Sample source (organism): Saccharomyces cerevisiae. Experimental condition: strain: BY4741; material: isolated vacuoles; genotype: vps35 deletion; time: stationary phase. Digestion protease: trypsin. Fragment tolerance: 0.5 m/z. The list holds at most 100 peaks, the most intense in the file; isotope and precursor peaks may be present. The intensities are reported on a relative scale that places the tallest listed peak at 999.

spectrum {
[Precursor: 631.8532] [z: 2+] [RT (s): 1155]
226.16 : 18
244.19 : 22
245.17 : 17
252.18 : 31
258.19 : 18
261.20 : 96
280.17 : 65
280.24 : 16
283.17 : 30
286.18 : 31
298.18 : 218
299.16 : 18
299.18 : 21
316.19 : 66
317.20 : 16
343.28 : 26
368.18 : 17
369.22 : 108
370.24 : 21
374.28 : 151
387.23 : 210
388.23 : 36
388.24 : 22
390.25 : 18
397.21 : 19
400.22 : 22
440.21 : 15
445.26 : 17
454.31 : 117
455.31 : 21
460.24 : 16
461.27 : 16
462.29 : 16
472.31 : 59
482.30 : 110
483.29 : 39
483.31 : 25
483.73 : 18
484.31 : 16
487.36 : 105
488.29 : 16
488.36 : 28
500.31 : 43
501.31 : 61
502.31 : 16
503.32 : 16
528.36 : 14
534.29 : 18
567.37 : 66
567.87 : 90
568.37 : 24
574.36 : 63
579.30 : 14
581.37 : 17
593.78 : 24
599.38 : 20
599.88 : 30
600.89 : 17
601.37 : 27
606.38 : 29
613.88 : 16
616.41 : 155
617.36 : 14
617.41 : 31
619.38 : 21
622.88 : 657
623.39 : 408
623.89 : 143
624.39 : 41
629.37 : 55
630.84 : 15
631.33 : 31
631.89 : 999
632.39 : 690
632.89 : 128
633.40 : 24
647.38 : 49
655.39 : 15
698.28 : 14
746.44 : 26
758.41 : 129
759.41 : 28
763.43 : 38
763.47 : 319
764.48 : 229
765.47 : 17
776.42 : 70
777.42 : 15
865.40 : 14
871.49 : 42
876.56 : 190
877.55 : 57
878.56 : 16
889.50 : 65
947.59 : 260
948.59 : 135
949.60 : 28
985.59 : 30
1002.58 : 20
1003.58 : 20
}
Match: EK(cm)AIFEILNK (favoured, 75%) or anything else (outside chance, 25%)
Observed mass: 1261.692 Da
Ions assigned: y2-NH3+ 244.19; y2+ 261.20; b2-H2O+ 298.18; b2+ 316.19; b3-H2O+ 369.22; y3+ 374.28; b3+ 387.23; b3+ M+1 388.23; a4+ 472.31; b4-H2O+ 482.30; y4+ 487.36; y4+ M+1 488.29; b4+ 500.31; y9++ 567.37; y5-NH3+ 599.38; y5+ 616.41; y5+ M+1 617.36; parent-H2O++ 622.88; b5-H2O+ 629.37; b5+ 647.38; y6-NH3+ 746.44; b6-H2O+ 758.41; y6+ 763.47; b6+ 776.42; b6+ M+1 777.42; b7-H2O+ 871.49; y7+ 876.56; y7+ M+1 877.55; b7+ 889.50; y8+ 947.59; y8+ M+1 948.59; b8-NH3+ 985.59; b8+ 1002.58